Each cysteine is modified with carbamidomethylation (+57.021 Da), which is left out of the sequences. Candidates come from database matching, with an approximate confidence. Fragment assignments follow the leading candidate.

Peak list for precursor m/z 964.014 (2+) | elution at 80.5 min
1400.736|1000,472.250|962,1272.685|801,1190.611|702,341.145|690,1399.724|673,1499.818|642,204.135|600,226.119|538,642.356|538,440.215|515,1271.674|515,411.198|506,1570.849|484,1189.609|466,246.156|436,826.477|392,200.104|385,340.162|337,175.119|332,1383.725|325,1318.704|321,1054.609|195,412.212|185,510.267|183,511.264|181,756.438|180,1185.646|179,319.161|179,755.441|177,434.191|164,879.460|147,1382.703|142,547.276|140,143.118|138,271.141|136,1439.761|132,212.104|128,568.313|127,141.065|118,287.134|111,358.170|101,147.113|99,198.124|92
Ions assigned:
y(1): 175.119
y(2): 246.156
y(4): 472.250
y(6): 642.356
y(7): 755.441
y(8): 826.477
y(12): 1271.674
y(13): 1399.724
b(4): 287.134
b(5): 358.170
y(5)-NH3: 568.313
y(13)-NH3: 1382.703
b(2)-H2O: 141.065
b(3)-H2O: 212.104
b(5)-H2O: 340.162
b(6)-H2O: 411.198
b(7)-H2O: 510.267
internal AGA: 200.104
internal AGAA: 271.141
y(12) M+1: 1272.685
y(13) M+1: 1400.736
Top hit: GTAGAAVQSMNIALGLPEAR
ID confidence: strong
PTMs: none; Formula: C81H139N25O27S; Monoisotopic mass: 1925.9993 Da; Matched intensity: 53%; Stretches of unproven order: G1-G4, A6-V7, S9-I12, G15-L16, P17-E18

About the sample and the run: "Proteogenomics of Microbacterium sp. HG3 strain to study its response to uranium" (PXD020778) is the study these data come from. Derived from Microbacterium sp. Sample details: strain: HG3. Protease used: trypsin. Spectrometer: Q Exactive HF.